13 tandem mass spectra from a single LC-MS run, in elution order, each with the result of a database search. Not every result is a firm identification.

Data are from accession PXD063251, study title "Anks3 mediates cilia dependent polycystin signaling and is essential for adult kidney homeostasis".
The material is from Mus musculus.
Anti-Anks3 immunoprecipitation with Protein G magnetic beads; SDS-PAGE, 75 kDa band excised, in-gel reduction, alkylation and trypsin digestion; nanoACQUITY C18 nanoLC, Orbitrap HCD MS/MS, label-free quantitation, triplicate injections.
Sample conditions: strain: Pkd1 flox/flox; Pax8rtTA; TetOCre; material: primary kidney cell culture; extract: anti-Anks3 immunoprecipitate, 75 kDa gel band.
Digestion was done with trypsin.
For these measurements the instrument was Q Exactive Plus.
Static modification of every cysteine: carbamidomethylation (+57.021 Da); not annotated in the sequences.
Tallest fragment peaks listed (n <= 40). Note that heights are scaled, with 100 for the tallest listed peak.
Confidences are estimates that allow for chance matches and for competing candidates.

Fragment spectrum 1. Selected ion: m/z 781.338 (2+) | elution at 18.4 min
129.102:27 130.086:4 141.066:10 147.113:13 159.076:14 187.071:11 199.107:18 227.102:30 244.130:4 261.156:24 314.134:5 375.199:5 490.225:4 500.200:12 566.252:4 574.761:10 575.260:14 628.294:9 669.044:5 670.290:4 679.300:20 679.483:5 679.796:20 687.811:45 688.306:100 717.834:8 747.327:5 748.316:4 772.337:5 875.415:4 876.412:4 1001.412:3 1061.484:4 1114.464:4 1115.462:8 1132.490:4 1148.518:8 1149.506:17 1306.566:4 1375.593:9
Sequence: no confident match
Precursor neutral mass: 1560.661 Da

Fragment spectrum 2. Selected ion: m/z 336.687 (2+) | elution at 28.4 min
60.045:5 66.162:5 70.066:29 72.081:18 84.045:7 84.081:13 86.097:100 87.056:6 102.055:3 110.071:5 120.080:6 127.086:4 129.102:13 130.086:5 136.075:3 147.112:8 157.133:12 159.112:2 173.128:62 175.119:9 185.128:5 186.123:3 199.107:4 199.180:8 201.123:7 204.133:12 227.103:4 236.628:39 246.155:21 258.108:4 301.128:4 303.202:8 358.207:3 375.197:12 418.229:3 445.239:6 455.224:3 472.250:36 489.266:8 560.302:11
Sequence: no confident match
Precursor neutral mass: 671.359 Da

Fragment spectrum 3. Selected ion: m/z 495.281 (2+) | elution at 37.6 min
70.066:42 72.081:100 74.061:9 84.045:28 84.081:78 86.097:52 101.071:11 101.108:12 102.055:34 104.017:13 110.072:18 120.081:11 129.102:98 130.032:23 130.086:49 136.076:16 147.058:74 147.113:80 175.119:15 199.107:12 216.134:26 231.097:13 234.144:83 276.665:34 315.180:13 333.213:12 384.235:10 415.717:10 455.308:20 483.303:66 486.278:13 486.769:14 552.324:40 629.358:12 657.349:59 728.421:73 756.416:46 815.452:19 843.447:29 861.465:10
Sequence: none found
Precursor neutral mass: 988.547 Da

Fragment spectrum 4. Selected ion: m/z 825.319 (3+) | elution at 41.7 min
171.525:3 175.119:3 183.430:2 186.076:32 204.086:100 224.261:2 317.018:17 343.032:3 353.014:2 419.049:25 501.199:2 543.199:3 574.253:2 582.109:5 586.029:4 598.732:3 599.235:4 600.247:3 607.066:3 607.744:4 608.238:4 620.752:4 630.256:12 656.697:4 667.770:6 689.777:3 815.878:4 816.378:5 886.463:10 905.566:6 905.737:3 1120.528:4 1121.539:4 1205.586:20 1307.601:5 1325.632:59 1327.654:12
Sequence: no peptide assigned
Precursor neutral mass: 2472.935 Da

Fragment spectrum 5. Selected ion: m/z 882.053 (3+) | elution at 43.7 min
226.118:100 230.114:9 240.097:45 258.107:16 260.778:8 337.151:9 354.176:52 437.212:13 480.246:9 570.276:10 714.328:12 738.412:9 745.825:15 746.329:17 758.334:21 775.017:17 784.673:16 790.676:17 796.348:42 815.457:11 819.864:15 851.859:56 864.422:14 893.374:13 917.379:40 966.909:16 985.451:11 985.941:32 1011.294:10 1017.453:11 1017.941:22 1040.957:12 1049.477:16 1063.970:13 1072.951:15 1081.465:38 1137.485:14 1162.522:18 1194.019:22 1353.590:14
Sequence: EQPQQTVMPDHSQSASHM[+15.9949]ETTMK
Confidence: probable
Share of listed intensity explained: 67%; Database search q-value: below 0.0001; Source protein: THO complex subunit 5 homolog (Thoc5, Q8BKT7); Precursor neutral mass: 2643.137 Da
Fragment assignments: 226.118 int. QP | 851.859 y15++ | 354.176 int. QPQ | 240.097 b2-H2O | 796.348 y21+++ | 917.379 y16++ | 1081.465 y19++ | 1194.019 y21++ | 746.329 y13++ isotope | 258.107 b2 | 966.909 y17++ | 1072.951 y19-NH3++ | 819.864 y15-CH4SO++ | 745.825 y13++ | 1353.590 y12 | 1137.485 b10-NH3 | 893.374 y7 | 1017.453 y18++ | 480.246 y4 | 337.151 b3-H2O | 230.114 a2

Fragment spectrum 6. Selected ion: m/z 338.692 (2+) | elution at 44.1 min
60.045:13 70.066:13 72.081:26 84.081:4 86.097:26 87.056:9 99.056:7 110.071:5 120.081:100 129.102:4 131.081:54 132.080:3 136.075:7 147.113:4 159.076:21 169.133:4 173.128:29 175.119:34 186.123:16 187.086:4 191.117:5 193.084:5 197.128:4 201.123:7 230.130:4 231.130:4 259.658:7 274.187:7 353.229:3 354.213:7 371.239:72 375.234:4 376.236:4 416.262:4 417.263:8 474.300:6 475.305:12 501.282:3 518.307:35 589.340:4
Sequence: unknown
Precursor neutral mass: 675.369 Da

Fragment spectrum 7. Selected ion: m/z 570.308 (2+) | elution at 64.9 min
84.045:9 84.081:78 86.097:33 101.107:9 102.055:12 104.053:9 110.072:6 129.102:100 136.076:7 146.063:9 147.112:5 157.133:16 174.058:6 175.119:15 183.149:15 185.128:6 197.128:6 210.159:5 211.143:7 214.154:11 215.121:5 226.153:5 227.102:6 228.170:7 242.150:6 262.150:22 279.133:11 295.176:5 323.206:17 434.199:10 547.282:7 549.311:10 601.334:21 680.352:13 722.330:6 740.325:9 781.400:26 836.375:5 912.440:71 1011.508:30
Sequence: KVMTMFVQR
Confidence: confident
Share of listed intensity explained: 44%; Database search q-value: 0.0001; Source protein: X-ray repair cross-complementing protein 5 (Xrcc5, P27641); Precursor neutral mass: 1138.601 Da
Fragment assignments: 84.081 K-NH3 immonium | 912.440 y7 | 1011.508 y8 | 781.400 y6 | 175.119 y1 | 680.352 y5 | 549.311 y4 | 104.053 M immonium | 84.045 Q-NH3 immonium | 101.107 a1 | 228.170 b2 | 211.143 b2-NH3 | 210.159 b2-H2O

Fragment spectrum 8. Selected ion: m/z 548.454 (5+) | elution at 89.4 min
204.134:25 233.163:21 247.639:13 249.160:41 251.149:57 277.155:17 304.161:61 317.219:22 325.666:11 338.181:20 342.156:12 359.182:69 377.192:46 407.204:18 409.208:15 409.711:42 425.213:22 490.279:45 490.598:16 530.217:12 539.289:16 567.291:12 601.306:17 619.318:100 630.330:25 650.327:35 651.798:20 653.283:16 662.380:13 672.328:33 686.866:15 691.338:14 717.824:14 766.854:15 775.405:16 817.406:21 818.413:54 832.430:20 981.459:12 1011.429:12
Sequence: LHSSPQMAAQHNMVDDGSGGVEIW[+15.9949]R
Confidence: probable
Share of listed intensity explained: 48%; Source protein: Scinderin (Scin, Q60604); Precursor neutral mass: 2737.234 Da
Fragment assignments: 619.318 y4 | 359.182 y2-H2O | 251.149 b2 | 377.192 y2 | 490.279 y3 | 650.327 b6 | 425.213 b4 | 651.798 b12++ | 832.430 y7 | 338.181 b3 | 407.204 b4-H2O | 601.306 y4-H2O | 775.405 y6 | 766.854 b14++ | 325.666 b6++

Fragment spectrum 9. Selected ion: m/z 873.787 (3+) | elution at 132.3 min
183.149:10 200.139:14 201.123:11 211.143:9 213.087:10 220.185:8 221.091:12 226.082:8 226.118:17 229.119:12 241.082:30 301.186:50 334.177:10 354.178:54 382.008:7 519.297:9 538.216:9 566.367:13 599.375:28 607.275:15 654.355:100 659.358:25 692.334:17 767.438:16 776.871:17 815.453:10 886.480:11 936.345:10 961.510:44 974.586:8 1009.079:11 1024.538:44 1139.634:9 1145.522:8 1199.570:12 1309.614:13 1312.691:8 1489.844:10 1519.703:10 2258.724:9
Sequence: QNGMKEPEALDLGVLGEALPQQPGK
Confidence: probable
Share of listed intensity explained: 43%; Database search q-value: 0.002; Source protein: Epsin-3 (Epn3, Q91W69); Precursor neutral mass: 2618.339 Da
Fragment assignments: 654.355 y6 | 354.178 int. PQQ | 301.186 y3 | 1024.538 y10 | 692.334 b13++ | 767.438 y7 | 607.275 b11++ | 1309.614 b12-NH3 | 226.082 b2-NH3

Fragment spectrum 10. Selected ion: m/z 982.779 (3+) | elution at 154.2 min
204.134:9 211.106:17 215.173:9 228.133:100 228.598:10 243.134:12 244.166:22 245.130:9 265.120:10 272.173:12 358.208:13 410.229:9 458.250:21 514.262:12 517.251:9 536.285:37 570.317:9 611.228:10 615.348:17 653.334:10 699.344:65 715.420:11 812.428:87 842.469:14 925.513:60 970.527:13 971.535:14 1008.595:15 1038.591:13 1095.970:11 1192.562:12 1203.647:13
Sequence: none found
Precursor neutral mass: 2945.315 Da

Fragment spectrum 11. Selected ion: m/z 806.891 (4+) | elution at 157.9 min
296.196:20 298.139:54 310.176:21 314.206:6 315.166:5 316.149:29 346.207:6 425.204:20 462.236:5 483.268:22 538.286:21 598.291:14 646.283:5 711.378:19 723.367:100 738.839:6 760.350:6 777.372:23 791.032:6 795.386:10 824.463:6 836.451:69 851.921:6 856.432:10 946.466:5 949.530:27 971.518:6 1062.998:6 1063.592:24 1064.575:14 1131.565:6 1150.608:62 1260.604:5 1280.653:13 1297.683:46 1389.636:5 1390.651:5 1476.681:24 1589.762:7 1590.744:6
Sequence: VTLVAEENPFSM[+15.9949]GMLLSEECFILDHGAAK
Confidence: possible
Other contenders: VTLVAEENPFSMGM[+15.9949]LLSEECFILDHGAAK (unlikely)
Source protein: Scinderin (Scin, Q60604); Precursor neutral mass: 3223.535 Da
Fragment assignments (first sequence): 1476.681 y13 | 483.268 y5 | 296.196 b3-H2O | 711.378 y7 | 598.291 y6 | 856.432 b8 | 795.386 y14++ | 1589.762 y14 | 824.463 y8 | 346.207 y4 | 851.921 y15++ | 1131.565 y10 | 314.206 b3 | 1062.998 y19++ | 971.518 y9 | 738.839 y13++ | 1390.651 y12 isotope | 1260.604 y11 | 1389.636 y12
Another precursor seems to contribute: DSIFSNLIGQLDYK, 2+, precursor 806.91. Ions: 310.176 y2 | 316.149 b3 | 425.204 y3 | 538.286 y4 | 723.367 y6 | 777.372 b7 | 836.451 y7 | 949.530 y8 | 1150.608 y10 | 1297.683 y11

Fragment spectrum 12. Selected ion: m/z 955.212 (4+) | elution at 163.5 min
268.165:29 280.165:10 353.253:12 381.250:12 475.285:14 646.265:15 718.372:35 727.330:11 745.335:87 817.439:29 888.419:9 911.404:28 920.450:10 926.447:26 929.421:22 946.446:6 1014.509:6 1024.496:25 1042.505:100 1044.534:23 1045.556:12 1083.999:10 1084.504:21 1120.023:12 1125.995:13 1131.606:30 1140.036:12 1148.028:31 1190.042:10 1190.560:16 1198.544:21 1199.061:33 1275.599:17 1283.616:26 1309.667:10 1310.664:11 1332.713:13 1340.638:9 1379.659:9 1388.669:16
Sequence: no peptide assigned
Precursor neutral mass: 3816.819 Da

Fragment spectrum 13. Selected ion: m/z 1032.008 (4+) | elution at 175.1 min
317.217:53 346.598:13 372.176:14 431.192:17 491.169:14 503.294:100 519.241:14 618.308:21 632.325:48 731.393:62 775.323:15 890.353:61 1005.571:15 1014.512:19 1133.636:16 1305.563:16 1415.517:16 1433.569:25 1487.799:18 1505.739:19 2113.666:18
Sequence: FIIEEVPGEFTQDDLAEDDVMLLDAWEQIFIWIGK
Confidence: possible
Precursor neutral mass: 4124.003 Da
Fragment assignments: 503.294 b4 | 731.393 b6 | 317.217 y3 | 632.325 b5 | 1505.739 b13 | 1014.512 b9 | 431.192 int. PGEF | 1133.636 y9 | 372.176 int. IEE